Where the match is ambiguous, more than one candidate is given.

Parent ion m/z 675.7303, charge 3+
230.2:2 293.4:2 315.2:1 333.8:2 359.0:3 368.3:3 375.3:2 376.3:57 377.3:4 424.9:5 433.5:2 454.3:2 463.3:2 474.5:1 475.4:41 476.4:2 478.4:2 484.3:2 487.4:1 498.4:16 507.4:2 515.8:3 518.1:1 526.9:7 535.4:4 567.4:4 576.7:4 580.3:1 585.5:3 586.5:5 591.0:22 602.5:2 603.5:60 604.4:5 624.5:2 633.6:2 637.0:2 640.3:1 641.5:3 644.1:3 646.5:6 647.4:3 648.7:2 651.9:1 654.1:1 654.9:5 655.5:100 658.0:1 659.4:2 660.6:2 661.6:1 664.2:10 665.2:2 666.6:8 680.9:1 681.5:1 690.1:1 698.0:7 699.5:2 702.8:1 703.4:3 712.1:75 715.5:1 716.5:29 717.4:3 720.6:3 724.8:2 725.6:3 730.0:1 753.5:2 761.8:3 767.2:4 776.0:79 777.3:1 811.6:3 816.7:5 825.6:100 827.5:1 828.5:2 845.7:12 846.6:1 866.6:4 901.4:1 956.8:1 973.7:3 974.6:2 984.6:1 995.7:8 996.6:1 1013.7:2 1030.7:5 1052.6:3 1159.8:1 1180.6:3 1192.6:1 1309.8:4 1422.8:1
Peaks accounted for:
mz,ion
376.3,y1
475.4,y2
603.5,y3
716.5,y4
359.0,y4++
845.7,y5
973.7,y6
1030.7,y7
515.8,y7++
567.4,b3
666.6,b4
753.5,b5
866.6,b6
995.7,b7
498.4,b7++
1052.6,b8
526.9,b8++
1180.6,b9
591.0,b9++
1309.8,b10
655.5,b10++
712.1,b11++
776.0,b12++
825.6,b13++
585.5,y3-H2O
586.5,y3-NH3
699.5,y4-NH3
646.5,b10-H2O++
725.6,a5
476.4,y2 iso1
604.4,y3 iso1
717.4,y4 iso1
846.6,y5 iso1
974.6,y6 iso1
996.6,b7 iso1
Match: [TMT6plex]-SHIVSLEGQEIQVK[TMT6plex]
Probability correct: 99%
PTMs: a TMT 6/10/11-plex tag on the N-terminus and a TMT 6/10/11-plex tag on K14; Calculated mass: 2024.1672 Da; Observed mass: 2024.169 Da; Cleavage: one end was not made by the enzyme

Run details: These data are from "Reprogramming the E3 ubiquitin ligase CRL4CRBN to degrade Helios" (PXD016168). The sample was prepared from Homo sapiens. Protein cleavage by trypsin. The measurements used Orbitrap Fusion Lumos as the mass spectrometer and CID for fragmentation. Expect fragment mass errors of up to 0.5 m/z.